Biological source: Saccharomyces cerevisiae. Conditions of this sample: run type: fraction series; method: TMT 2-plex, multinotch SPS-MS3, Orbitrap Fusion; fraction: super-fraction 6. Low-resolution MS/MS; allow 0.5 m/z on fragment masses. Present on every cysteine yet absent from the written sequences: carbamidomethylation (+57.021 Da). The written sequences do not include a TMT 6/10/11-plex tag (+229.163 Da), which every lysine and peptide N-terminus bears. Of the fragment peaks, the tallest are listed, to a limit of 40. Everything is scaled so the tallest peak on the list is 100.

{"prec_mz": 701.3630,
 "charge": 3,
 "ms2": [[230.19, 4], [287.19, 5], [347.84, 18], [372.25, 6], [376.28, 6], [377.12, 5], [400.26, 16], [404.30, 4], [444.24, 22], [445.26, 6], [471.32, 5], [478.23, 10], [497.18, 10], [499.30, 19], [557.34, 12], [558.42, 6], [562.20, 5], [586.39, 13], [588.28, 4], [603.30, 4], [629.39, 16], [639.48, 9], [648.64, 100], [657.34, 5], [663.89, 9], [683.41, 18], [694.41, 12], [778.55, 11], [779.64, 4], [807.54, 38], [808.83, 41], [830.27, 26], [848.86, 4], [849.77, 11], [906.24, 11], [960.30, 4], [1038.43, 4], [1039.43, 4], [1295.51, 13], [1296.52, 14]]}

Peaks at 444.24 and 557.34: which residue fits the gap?
The gap comes to 113.10. The residue that fits is leucine or isoleucine (L/I), residue mass 113.08.

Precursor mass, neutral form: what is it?
Evaluating 3 × (m/z − 1.00728) gives 2101.067 Da.

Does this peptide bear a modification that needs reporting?
None.

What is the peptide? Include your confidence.
VDIHIPCTEFVNLCR (very strong, 99%)

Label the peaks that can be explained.
347.84	b4(2+)
404.30	b5(2+)
444.24	b2
445.26	b2 13C
557.34	b3
562.20	y4
648.64	y10(2+)
694.41	b4
807.54	b5
830.27	y13(2+)
1038.43	y8
1295.51	y10

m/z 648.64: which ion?
The peak at m/z 648.64 comes from y10(2+), that is, the last 10 residues (PCTEFVNLCR), charge 2+.